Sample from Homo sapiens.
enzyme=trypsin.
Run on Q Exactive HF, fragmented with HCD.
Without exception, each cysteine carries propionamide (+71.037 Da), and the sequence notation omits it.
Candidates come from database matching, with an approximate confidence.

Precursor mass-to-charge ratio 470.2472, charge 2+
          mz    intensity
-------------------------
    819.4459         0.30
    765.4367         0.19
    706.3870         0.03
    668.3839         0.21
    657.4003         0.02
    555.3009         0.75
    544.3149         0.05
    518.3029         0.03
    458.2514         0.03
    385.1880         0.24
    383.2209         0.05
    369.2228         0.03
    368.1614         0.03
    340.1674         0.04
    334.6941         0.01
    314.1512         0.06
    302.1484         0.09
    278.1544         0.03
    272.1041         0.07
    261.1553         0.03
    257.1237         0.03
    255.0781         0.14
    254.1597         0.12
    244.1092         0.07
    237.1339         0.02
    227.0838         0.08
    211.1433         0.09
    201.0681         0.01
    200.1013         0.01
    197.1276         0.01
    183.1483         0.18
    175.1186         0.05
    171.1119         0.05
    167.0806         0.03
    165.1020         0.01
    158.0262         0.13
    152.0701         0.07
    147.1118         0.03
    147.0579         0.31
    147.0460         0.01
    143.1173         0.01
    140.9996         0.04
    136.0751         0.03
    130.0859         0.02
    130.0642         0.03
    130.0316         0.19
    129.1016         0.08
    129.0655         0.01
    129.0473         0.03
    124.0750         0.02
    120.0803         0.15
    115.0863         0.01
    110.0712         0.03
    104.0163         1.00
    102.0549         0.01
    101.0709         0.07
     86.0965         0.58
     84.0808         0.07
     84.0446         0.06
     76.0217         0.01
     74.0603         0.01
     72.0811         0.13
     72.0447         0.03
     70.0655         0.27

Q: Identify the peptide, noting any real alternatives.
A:
* CPLPRPW: fairly confident, 95%

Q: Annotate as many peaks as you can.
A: 70.0655 immonium P; 86.0965 immonium L/I; 147.0579 a1; 183.1483 internal-PL-CO; 211.1433 internal-PL; 244.1092 a2; 254.1597 internal-PR; 272.1041 b2; 278.1544 y4²⁺; 302.1484 y2; 334.6941 y5²⁺; 383.2209 y6²⁺; 385.1880 b3; 458.2514 y3; 555.3009 y4; 668.3839 y5; 765.4367 y6

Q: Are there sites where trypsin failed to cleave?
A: None were missed.

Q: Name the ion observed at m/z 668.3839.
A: m/z 668.3839 is due to y5, that is, the last 5 residues (LPRPW), charge 1+.

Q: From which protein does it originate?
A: Fructose-bisphosphate aldolase C (ALDOC, P09972), residues 290 to 296.

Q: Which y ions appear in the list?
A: y2, y3, y4, y5 and y6.